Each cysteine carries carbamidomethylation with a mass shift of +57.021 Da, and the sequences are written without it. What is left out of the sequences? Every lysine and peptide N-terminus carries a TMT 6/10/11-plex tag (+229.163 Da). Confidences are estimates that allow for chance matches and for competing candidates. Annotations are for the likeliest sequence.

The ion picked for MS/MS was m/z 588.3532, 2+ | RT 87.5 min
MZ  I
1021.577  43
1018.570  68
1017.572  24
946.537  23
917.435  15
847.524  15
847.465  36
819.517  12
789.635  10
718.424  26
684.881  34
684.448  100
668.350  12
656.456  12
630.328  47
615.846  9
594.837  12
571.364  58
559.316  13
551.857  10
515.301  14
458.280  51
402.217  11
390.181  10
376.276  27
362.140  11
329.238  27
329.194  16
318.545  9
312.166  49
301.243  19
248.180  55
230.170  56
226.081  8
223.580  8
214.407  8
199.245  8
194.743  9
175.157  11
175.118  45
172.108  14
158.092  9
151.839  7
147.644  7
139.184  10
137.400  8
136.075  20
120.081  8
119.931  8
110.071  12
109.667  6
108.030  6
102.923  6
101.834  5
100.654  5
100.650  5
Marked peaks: 175.12 y1 +R, 329.19 y3 +PG, 718.42 y6 +ILY, 847.47 y7 +E, 329.24 b1 +V, 458.28 b2 +E, 571.36 b3 +I, 684.45 b4 +L, 158.09 y1-NH3, 312.17 y3-NH3, 301.24 a1, 656.46 a4, 136.08 imm. Y, 230.17 tag ion
Proposed peptide: VEILYPGR
Posterior probability: 99%
Modifications: only the fixed ones
Chemical formula: C52[13C]4H91N12[15N]O14
Monoisotopic mass: 1174.6913 Da
Error: +0.5 ppm
Cleavages seen: 6 of 7
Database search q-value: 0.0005
Protein match: Complement component C6 (C6, A0ABI7YTL9)
Protein positions: 922-929
Order not fixed by the main ion series: P6-G7

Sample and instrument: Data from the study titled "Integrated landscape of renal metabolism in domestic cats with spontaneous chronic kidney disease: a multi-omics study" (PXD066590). Source organism: Felis catus. Sample details: material: kidney medulla. Protein cleavage by trypsin. Mass spectrometer used: Orbitrap Fusion Lumos.